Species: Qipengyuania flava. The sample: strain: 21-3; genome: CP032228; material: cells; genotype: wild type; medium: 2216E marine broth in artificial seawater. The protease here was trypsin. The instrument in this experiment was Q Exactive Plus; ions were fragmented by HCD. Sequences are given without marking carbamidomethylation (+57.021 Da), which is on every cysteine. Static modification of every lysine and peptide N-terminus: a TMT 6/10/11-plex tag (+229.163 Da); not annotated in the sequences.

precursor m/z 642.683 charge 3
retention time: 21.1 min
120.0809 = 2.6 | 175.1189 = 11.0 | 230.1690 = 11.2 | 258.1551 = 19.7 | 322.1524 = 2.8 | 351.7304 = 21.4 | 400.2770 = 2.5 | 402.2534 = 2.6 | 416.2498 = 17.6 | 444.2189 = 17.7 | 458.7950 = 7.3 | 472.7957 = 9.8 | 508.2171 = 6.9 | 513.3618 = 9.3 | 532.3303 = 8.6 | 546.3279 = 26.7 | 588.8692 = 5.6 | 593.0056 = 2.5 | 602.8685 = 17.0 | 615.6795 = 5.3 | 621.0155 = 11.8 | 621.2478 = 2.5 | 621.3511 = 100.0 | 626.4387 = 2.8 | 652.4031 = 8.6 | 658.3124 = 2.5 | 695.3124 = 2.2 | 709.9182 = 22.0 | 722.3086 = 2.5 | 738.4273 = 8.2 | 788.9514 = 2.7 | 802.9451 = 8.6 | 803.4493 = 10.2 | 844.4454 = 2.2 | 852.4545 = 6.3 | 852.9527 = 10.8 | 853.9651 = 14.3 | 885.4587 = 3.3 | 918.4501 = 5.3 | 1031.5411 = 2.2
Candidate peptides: {"KDELFIVDGEM[Oxidation]R": "99%"}
Modifications: oxidation on M11
Monoisotopic mass: 1925.0334 Da
Bonds covered: 10 of 11
Observed mass: 1925.027 Da
Order not shown by the fragments: K1-D2
Fragment assignments: immonium F (120.0809) | y1 (175.1189) | intact tag (230.1690) | y2-CH4SO (258.1551) | y2 (322.1524) | b2++ (351.7304) | b3++ (416.2498) | y4-CH4SO (444.2189) | b4++ (472.7957) | y4 (508.2171) | b5++ (546.3279) | b6++ (602.8685) | prec-CH4SO+++ (621.3511) | b7++ (652.4031) | y6-CH4SO (658.3124) | b8++ (709.9182) | y6 (722.3086) | b9++ (738.4273) | b10++ (802.9451) | b10++ isotope (803.4493)